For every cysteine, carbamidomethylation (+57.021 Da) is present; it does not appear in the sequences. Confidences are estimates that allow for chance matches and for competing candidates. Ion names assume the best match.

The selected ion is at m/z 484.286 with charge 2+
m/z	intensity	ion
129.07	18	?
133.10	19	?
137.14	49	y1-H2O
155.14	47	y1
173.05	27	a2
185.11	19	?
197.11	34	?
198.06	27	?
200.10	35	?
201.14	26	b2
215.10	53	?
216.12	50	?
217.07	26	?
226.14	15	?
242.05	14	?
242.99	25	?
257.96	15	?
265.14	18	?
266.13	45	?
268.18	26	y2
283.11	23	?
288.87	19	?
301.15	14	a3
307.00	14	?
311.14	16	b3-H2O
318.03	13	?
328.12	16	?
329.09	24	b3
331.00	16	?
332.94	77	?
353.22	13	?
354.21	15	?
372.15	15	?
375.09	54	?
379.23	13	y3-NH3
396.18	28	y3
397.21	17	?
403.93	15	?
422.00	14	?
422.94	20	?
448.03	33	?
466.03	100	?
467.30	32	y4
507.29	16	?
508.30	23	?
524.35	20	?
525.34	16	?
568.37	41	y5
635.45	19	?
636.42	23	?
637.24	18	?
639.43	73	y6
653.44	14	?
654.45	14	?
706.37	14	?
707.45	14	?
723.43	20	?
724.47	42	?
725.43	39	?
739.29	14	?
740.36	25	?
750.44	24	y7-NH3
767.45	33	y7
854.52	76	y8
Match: ISQATAQIK(+8.01) - almost certain, 99%
Modifications: a heavy SILAC label on K9
Theoretical neutral mass: 966.5589 Da
Explained intensity: 31%
Cleavages seen: 8 of 8
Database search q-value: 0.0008
Protein match: Syntaxin-12 (STX12, Q86Y82)
Organism: Homo sapiens
Residues whose order the peaks leave open: none

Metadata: This one is from Homo sapiens. Recorded for this sample: strain: HEK293 Flp-In T-REx; material: whole cell lysate; medium: SILAC DMEM high glucose with 10% dialyzed FBS; time: 72 h after siRNA transfection; silac mix: TRABD siRNA versus non-targeting siRNA. Digest: trypsin. These are HCD spectra acquired on Orbitrap Ascend. Fragment tolerance: 0.5 m/z.